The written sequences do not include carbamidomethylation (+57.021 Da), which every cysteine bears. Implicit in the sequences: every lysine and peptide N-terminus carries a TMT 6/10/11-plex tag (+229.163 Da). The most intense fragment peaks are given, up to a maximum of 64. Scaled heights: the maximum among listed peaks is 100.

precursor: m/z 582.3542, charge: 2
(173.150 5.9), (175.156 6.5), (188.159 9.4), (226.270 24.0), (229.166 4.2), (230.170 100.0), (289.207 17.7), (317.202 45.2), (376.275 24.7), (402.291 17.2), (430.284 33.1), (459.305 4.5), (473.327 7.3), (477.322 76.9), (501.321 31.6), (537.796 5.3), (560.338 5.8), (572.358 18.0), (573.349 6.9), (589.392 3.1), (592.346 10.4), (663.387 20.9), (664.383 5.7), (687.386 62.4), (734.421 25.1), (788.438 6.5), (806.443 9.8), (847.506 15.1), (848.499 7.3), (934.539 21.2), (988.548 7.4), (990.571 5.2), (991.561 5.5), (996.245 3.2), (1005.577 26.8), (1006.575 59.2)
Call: SLAADTK
Estimated confidence: secure
Modified residues: only the fixed ones; Molecular formula: C45[13C]8H92N10[15N]2O16; Calculated mass: 1162.6963 Da; Precursor mass error: -2.1 ppm; Intensity explained: 70%; Source protein: Melanoma-associated antigen D2 (MAGED2, Q9UNF1); Residues: 101-107; Order not shown by the fragments: none
Labelled peaks: 376.275 is y_1, 477.322 is y_2, 592.346 is y_3, 663.387 is y_4, 734.421 is y_5, 847.506 is y_6, 317.202 is b_1, 430.284 is b_2, 501.321 is b_3, 572.358 is b_4, 687.386 is b_5, 788.438 is b_6, 289.207 is a_1, 402.291 is a_2, 473.327 is a_3, 573.349 is parent-H2O 2+, 230.170 is intact tag

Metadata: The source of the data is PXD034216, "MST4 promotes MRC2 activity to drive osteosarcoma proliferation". Sample origin: Homo sapiens. Sample details: strain: SaOS-2; material: osteosarcoma cells; tmt mix: MST4 overexpression and empty vector control, three replicates each. Proteins were proteolysed with trypsin. Run on Orbitrap Fusion, fragmented with HCD.